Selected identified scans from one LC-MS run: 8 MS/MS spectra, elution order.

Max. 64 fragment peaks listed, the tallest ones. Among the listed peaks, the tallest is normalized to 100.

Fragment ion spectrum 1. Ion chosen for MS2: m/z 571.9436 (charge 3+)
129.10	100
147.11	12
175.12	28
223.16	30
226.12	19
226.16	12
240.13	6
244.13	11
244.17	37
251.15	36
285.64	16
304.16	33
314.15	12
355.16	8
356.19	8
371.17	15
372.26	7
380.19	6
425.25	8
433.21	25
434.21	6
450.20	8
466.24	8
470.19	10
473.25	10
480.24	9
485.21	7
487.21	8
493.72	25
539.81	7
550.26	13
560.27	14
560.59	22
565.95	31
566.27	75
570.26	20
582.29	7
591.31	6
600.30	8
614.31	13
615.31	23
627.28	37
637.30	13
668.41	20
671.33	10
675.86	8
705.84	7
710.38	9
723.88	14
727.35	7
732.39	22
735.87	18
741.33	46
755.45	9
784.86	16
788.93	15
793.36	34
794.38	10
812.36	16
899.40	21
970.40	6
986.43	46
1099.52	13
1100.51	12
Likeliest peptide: KDENKLSSANGHEER
Probability correct: 99%
Matched peaks:
129.10	100	unassigned
147.11	12	unassigned
175.12	28	y_1
223.16	30	unassigned
226.12	19	b_2-H2O
226.16	12	unassigned
240.13	6	unassigned
244.13	11	b_2
244.17	37	unassigned
251.15	36	unassigned
285.64	16	y_4 2+
304.16	33	y_2
314.15	12	y_5 2+
355.16	8	b_3-H2O
356.19	8	b_6-NH3 2+
371.17	15	y_6 2+
372.26	7	unassigned
380.19	6	unassigned
425.25	8	unassigned
433.21	25	y_3
434.21	6	unassigned
450.20	8	y_8 2+
466.24	8	unassigned
470.19	10	b_4-NH3
473.25	10	unassigned
480.24	9	unassigned
485.21	7	y_9-NH3 2+
487.21	8	b_4
493.72	25	y_9 2+
539.81	7	unassigned
550.26	13	y_10 2+
560.27	14	unassigned
560.59	22	unassigned
565.95	31	unassigned
566.27	75	p-NH3 3+
570.26	20	y_4
582.29	7	unassigned
591.31	6	unassigned
600.30	8	unassigned
614.31	13	y_11 2+
615.31	23	b_5
627.28	37	y_5
637.30	13	unassigned
668.41	20	unassigned
671.33	10	y_12 2+
675.86	8	unassigned
705.84	7	b_13 2+
710.38	9	b_6-H2O
723.88	14	unassigned
727.35	7	unassigned
732.39	22	unassigned
735.87	18	unassigned
741.33	46	y_6
755.45	9	unassigned
784.86	16	y_14-NH3 2+
788.93	15	unassigned
793.36	34	y_14 2+
794.38	10	unassigned
812.36	16	y_7
899.40	21	y_8
970.40	6	unassigned
986.43	46	y_9
1099.52	13	y_10
1100.51	12	unassigned

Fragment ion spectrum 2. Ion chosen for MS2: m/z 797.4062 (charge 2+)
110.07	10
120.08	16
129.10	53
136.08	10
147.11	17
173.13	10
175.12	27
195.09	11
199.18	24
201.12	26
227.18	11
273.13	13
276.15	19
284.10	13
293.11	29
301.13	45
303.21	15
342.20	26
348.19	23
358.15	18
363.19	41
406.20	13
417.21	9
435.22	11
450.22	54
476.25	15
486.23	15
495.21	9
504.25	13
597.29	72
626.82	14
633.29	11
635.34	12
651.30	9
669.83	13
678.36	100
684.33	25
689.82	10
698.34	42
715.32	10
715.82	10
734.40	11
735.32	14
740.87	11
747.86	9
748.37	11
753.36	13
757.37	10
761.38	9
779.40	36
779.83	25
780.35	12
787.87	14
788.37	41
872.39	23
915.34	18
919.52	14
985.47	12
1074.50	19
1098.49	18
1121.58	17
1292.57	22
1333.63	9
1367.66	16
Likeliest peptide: ILDMSDGKVGESSKK
Probability correct: 90%
Matched peaks:
110.07	10	unassigned
120.08	16	unassigned
129.10	53	y_1-H2O
136.08	10	unassigned
147.11	17	y_1
173.13	10	unassigned
175.12	27	unassigned
195.09	11	unassigned
199.18	24	a_2
201.12	26	unassigned
227.18	11	b_2
273.13	13	unassigned
276.15	19	unassigned
284.10	13	unassigned
293.11	29	unassigned
301.13	45	unassigned
303.21	15	unassigned
342.20	26	b_3
348.19	23	unassigned
358.15	18	unassigned
363.19	41	unassigned
406.20	13	unassigned
417.21	9	unassigned
435.22	11	unassigned
450.22	54	unassigned
476.25	15	unassigned
486.23	15	unassigned
495.21	9	unassigned
504.25	13	unassigned
597.29	72	unassigned
626.82	14	y_12 2+
633.29	11	unassigned
635.34	12	y_6
651.30	9	b_13-H2O 2+
669.83	13	unassigned
678.36	100	unassigned
684.33	25	y_13 2+
689.82	10	unassigned
698.34	42	unassigned
715.32	10	unassigned
715.82	10	unassigned
734.40	11	y_7
735.32	14	unassigned
740.87	11	y_14 2+
747.86	9	unassigned
748.37	11	unassigned
753.36	13	unassigned
757.37	10	unassigned
761.38	9	unassigned
779.40	36	unassigned
779.83	25	unassigned
780.35	12	unassigned
787.87	14	unassigned
788.37	41	unassigned
872.39	23	unassigned
915.34	18	unassigned
919.52	14	y_9
985.47	12	unassigned
1074.50	19	unassigned
1098.49	18	unassigned
1121.58	17	y_11
1292.57	22	unassigned
1333.63	9	unassigned
1367.66	16	y_13
Probably co-isolated: YHGHSMSDPGVSYR (2+), giving y_1 175.12, b_2 301.13, b_3 358.15, b_4 495.21, y_6 678.36, b_8 915.34, y_10 1098.49, y_12 1292.57

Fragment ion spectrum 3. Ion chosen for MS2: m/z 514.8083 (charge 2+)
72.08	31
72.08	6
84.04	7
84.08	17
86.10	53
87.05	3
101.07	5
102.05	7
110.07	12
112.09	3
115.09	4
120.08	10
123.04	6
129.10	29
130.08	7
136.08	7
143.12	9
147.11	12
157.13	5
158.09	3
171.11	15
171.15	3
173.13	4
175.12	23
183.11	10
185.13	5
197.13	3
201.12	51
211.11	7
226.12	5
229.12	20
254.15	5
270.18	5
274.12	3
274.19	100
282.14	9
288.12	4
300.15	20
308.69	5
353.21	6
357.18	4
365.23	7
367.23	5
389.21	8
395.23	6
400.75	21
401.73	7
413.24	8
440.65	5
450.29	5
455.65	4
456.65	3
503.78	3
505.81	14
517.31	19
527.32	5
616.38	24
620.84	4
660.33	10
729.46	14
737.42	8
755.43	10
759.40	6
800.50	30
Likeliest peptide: EVALVKDVR
Probability correct: 99%
Matched peaks:
72.08	31	V immonium
72.08	6	unassigned
84.04	7	E-H2O immonium
84.08	17	K-NH3 immonium
86.10	53	L/I immonium
87.05	3	unassigned
101.07	5	unassigned
102.05	7	a_1
110.07	12	unassigned
112.09	3	R-NH3 immonium
115.09	4	unassigned
120.08	10	unassigned
123.04	6	unassigned
129.10	29	unassigned
130.08	7	unassigned
136.08	7	unassigned
143.12	9	int. VA-CO
147.11	12	unassigned
157.13	5	int. AL-CO
158.09	3	y_1-NH3
171.11	15	int. VA
171.15	3	unassigned
173.13	4	unassigned
175.12	23	y_1
183.11	10	unassigned
185.13	5	int. AL
197.13	3	unassigned
201.12	51	a_2
211.11	7	b_2-H2O
226.12	5	unassigned
229.12	20	b_2
254.15	5	unassigned
270.18	5	unassigned
274.12	3	unassigned
274.19	100	y_2
282.14	9	b_3-H2O
288.12	4	unassigned
300.15	20	b_3
308.69	5	y_5 2+
353.21	6	unassigned
357.18	4	unassigned
365.23	7	y_6 2+
367.23	5	unassigned
389.21	8	y_3
395.23	6	b_4-H2O
400.75	21	y_7 2+
401.73	7	unassigned
413.24	8	b_4
440.65	5	unassigned
450.29	5	y_8 2+
455.65	4	unassigned
456.65	3	unassigned
503.78	3	unassigned
505.81	14	p-H2O 2+
517.31	19	y_4
527.32	5	unassigned
616.38	24	y_5
620.84	4	unassigned
660.33	10	unassigned
729.46	14	y_6
737.42	8	b_7-H2O
755.43	10	b_7
759.40	6	unassigned
800.50	30	y_7

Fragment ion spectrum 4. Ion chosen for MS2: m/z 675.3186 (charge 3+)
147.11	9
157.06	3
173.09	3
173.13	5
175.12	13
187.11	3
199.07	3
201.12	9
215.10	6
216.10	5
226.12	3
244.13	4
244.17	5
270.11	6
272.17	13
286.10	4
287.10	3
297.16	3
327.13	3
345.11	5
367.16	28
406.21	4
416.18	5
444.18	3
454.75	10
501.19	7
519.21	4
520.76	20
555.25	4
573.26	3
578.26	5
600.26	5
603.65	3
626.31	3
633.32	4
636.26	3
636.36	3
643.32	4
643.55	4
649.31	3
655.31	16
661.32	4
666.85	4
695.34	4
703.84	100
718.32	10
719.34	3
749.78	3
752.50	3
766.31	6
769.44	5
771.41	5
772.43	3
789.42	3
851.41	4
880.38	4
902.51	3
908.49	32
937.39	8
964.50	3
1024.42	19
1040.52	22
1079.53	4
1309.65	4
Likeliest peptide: SSENTVPPGDPGDKYSAFR
Probability correct: 90%
Matched peaks:
147.11	9	unassigned
157.06	3	b_2-H2O
173.09	3	unassigned
173.13	5	int. TV-CO
175.12	13	y_1
187.11	3	unassigned
199.07	3	unassigned
201.12	9	int. TV
215.10	6	unassigned
216.10	5	int. NT
226.12	3	unassigned
244.13	4	int. DK
244.17	5	unassigned
270.11	6	int. PGD
272.17	13	unassigned
286.10	4	b_3-H2O
287.10	3	unassigned
297.16	3	unassigned
327.13	3	int. GDPG
345.11	5	unassigned
367.16	28	int. PPGD
406.21	4	unassigned
416.18	5	unassigned
444.18	3	unassigned
454.75	10	unassigned
501.19	7	b_5-H2O
519.21	4	unassigned
520.76	20	y_9 2+
555.25	4	unassigned
573.26	3	unassigned
578.26	5	unassigned
600.26	5	b_6-H2O
603.65	3	unassigned
626.31	3	unassigned
633.32	4	unassigned
636.26	3	unassigned
636.36	3	unassigned
643.32	4	y_5
643.55	4	unassigned
649.31	3	unassigned
655.31	16	y_12 2+
661.32	4	unassigned
666.85	4	unassigned
695.34	4	unassigned
703.84	100	y_13 2+
718.32	10	unassigned
719.34	3	unassigned
749.78	3	unassigned
752.50	3	unassigned
766.31	6	unassigned
769.44	5	unassigned
771.41	5	y_6
772.43	3	unassigned
789.42	3	unassigned
851.41	4	unassigned
880.38	4	unassigned
902.51	3	unassigned
908.49	32	unassigned
937.39	8	unassigned
964.50	3	unassigned
1024.42	19	unassigned
1040.52	22	y_9
1079.53	4	unassigned
1309.65	4	unassigned

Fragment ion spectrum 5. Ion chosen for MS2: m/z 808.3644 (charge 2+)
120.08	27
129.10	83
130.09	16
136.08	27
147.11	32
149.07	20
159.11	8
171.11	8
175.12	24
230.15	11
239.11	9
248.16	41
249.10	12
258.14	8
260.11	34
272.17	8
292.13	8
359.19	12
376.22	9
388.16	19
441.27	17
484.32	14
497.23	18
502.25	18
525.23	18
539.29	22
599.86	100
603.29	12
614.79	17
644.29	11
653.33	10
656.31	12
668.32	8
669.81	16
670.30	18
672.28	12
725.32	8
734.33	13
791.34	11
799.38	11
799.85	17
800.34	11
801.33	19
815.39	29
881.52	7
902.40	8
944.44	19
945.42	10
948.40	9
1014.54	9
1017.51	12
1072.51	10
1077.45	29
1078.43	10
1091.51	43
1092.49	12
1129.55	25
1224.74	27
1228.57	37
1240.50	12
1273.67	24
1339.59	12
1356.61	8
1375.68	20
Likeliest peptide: MQQHFEFEYQTK
Probability correct: 99%
Matched peaks:
120.08	27	F immonium
129.10	83	y_1-H2O
130.09	16	y_1-NH3
136.08	27	Y immonium
147.11	32	y_1
149.07	20	unassigned
159.11	8	unassigned
171.11	8	unassigned
175.12	24	unassigned
230.15	11	y_2-H2O
239.11	9	unassigned
248.16	41	y_2
249.10	12	unassigned
258.14	8	unassigned
260.11	34	b_2
272.17	8	unassigned
292.13	8	int. YQ
359.19	12	y_3-NH3
376.22	9	y_3
388.16	19	b_3
441.27	17	unassigned
484.32	14	unassigned
497.23	18	a_4
502.25	18	unassigned
525.23	18	b_4
539.29	22	y_4
599.86	100	unassigned
603.29	12	unassigned
614.79	17	y_9 2+
644.29	11	unassigned
653.33	10	unassigned
656.31	12	unassigned
668.32	8	y_5
669.81	16	y_10-H2O 2+
670.30	18	y_10-NH3 2+
672.28	12	b_5
725.32	8	unassigned
734.33	13	y_11-NH3 2+
791.34	11	unassigned
799.38	11	unassigned
799.85	17	p-NH3 2+
800.34	11	unassigned
801.33	19	b_6
815.39	29	y_6
881.52	7	unassigned
902.40	8	unassigned
944.44	19	y_7
945.42	10	unassigned
948.40	9	b_7
1014.54	9	unassigned
1017.51	12	unassigned
1072.51	10	unassigned
1077.45	29	b_8
1078.43	10	unassigned
1091.51	43	y_8
1092.49	12	unassigned
1129.55	25	unassigned
1224.74	27	unassigned
1228.57	37	y_9
1240.50	12	b_9
1273.67	24	unassigned
1339.59	12	y_10-NH3
1356.61	8	y_10
1375.68	20	unassigned

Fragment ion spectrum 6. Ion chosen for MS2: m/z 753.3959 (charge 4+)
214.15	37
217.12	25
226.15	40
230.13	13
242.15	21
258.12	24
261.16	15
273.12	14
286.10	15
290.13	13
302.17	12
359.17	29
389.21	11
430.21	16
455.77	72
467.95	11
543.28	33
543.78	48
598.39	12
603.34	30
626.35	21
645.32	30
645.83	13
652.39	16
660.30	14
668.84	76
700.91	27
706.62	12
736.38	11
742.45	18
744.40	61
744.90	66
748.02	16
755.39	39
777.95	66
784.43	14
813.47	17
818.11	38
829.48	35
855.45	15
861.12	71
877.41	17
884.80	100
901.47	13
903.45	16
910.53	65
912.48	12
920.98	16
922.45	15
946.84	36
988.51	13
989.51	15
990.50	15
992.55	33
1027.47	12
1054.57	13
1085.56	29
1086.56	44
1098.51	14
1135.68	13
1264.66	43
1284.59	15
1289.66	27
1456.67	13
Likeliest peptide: TAWAETSRPPETEPGPPAPKPPLPPPHR
Probability correct: 90%
Matched peaks:
214.15	37	unassigned
217.12	25	unassigned
226.15	40	unassigned
230.13	13	unassigned
242.15	21	unassigned
258.12	24	unassigned
261.16	15	unassigned
273.12	14	unassigned
286.10	15	unassigned
290.13	13	unassigned
302.17	12	y_5 2+
359.17	29	b_3
389.21	11	unassigned
430.21	16	b_4
455.77	72	y_8 2+
467.95	11	unassigned
543.28	33	unassigned
543.78	48	unassigned
598.39	12	unassigned
603.34	30	y_5
626.35	21	unassigned
645.32	30	unassigned
645.83	13	unassigned
652.39	16	y_12 2+
660.30	14	b_6
668.84	76	unassigned
700.91	27	y_13 2+
706.62	12	unassigned
736.38	11	unassigned
742.45	18	unassigned
744.40	61	unassigned
744.90	66	unassigned
748.02	16	unassigned
755.39	39	unassigned
777.95	66	y_15 2+
784.43	14	y_22 3+
813.47	17	y_7
818.11	38	y_23 3+
829.48	35	unassigned
855.45	15	unassigned
861.12	71	y_24 3+
877.41	17	unassigned
884.80	100	y_25 3+
901.47	13	unassigned
903.45	16	unassigned
910.53	65	y_8
912.48	12	unassigned
920.98	16	unassigned
922.45	15	unassigned
946.84	36	y_26 3+
988.51	13	unassigned
989.51	15	unassigned
990.50	15	unassigned
992.55	33	unassigned
1027.47	12	unassigned
1054.57	13	y_20 2+
1085.56	29	unassigned
1086.56	44	unassigned
1098.51	14	unassigned
1135.68	13	y_10
1264.66	43	unassigned
1284.59	15	unassigned
1289.66	27	unassigned
1456.67	13	b_13

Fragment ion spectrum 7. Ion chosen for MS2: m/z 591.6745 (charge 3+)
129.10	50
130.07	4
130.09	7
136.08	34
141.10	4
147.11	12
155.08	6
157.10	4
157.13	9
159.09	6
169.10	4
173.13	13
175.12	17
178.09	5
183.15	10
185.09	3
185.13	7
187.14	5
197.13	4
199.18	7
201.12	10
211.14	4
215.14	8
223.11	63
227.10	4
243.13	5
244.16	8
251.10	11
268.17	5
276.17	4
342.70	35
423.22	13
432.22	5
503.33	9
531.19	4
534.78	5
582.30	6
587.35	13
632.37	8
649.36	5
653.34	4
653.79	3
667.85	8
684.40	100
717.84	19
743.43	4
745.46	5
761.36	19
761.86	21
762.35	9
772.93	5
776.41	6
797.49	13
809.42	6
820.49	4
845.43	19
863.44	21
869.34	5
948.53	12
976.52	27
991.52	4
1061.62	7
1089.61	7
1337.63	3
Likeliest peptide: GYRVTAQSIIPGILER
Probability correct: 90%
Matched peaks:
129.10	50	unassigned
130.07	4	unassigned
130.09	7	unassigned
136.08	34	Y immonium
141.10	4	unassigned
147.11	12	unassigned
155.08	6	int. PG
157.10	4	unassigned
157.13	9	unassigned
159.09	6	unassigned
169.10	4	unassigned
173.13	13	int. VT-CO
175.12	17	y_1
178.09	5	unassigned
183.15	10	int. IP-CO
185.09	3	unassigned
185.13	7	unassigned
187.14	5	unassigned
197.13	4	unassigned
199.18	7	unassigned
201.12	10	int. VT
211.14	4	int. IP
215.14	8	int. LE-CO
223.11	63	unassigned
227.10	4	unassigned
243.13	5	int. LE
244.16	8	unassigned
251.10	11	unassigned
268.17	5	int. IPG
276.17	4	unassigned
342.70	35	y_6 2+
423.22	13	b_8-H2O 2+
432.22	5	b_8 2+
503.33	9	unassigned
531.19	4	unassigned
534.78	5	unassigned
582.30	6	unassigned
587.35	13	y_5
632.37	8	unassigned
649.36	5	unassigned
653.34	4	unassigned
653.79	3	unassigned
667.85	8	unassigned
684.40	100	y_6
717.84	19	unassigned
743.43	4	unassigned
745.46	5	unassigned
761.36	19	unassigned
761.86	21	unassigned
762.35	9	unassigned
772.93	5	unassigned
776.41	6	b_7
797.49	13	y_7
809.42	6	unassigned
820.49	4	unassigned
845.43	19	b_8-H2O
863.44	21	b_8
869.34	5	unassigned
948.53	12	a_9
976.52	27	b_9
991.52	4	unassigned
1061.62	7	unassigned
1089.61	7	b_10
1337.63	3	unassigned

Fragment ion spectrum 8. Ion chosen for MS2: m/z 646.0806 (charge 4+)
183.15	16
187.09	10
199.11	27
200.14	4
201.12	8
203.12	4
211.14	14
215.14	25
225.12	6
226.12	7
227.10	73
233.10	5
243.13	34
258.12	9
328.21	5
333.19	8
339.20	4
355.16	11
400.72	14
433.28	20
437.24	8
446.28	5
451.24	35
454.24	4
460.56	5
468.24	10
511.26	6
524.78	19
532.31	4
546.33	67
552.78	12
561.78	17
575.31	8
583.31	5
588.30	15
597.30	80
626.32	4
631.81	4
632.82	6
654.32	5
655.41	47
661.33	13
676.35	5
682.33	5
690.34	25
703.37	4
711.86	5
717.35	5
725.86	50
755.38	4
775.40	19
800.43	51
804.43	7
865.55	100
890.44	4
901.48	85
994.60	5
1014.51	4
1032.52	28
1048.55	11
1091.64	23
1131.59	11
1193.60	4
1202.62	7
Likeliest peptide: KNRPPGAADNTAWAVMTPQELWK
Probability correct: 99%
Matched peaks:
183.15	16	unassigned
187.09	10	unassigned
199.11	27	int. TP
200.14	4	unassigned
201.12	8	unassigned
203.12	4	unassigned
211.14	14	unassigned
215.14	25	int. EL-CO
225.12	6	int. EL-H2O
226.12	7	b_2-NH3
227.10	73	unassigned
233.10	5	int. MT
243.13	34	int. EL
258.12	9	int. AW
328.21	5	unassigned
333.19	8	y_2
339.20	4	unassigned
355.16	11	int. PQE
400.72	14	y_6 2+
433.28	20	unassigned
437.24	8	unassigned
446.28	5	y_3
451.24	35	y_7 2+
454.24	4	b_9 2+
460.56	5	b_13 3+
468.24	10	int. PQEL
511.26	6	b_10 2+
524.78	19	unassigned
532.31	4	unassigned
546.33	67	unassigned
552.78	12	b_11-H2O 2+
561.78	17	b_11 2+
575.31	8	unassigned
583.31	5	unassigned
588.30	15	b_12-H2O 2+
597.30	80	b_12 2+
626.32	4	unassigned
631.81	4	unassigned
632.82	6	unassigned
654.32	5	int. PQELW
655.41	47	unassigned
661.33	13	unassigned
676.35	5	unassigned
682.33	5	unassigned
690.34	25	b_13 2+
703.37	4	y_5
711.86	5	unassigned
717.35	5	b_14-NH3 2+
725.86	50	b_14 2+
755.38	4	unassigned
775.40	19	b_15 2+
800.43	51	y_6
804.43	7	unassigned
865.55	100	unassigned
890.44	4	b_9-NH3
901.48	85	y_7
994.60	5	unassigned
1014.51	4	y_8-H2O
1032.52	28	y_8
1048.55	11	unassigned
1091.64	23	unassigned
1131.59	11	y_9
1193.60	4	b_12
1202.62	7	y_10

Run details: The study's record names Homo sapiens and Mus musculus. The sample was digested using trypsin. Tandem mass spectra were obtained on Q Exactive.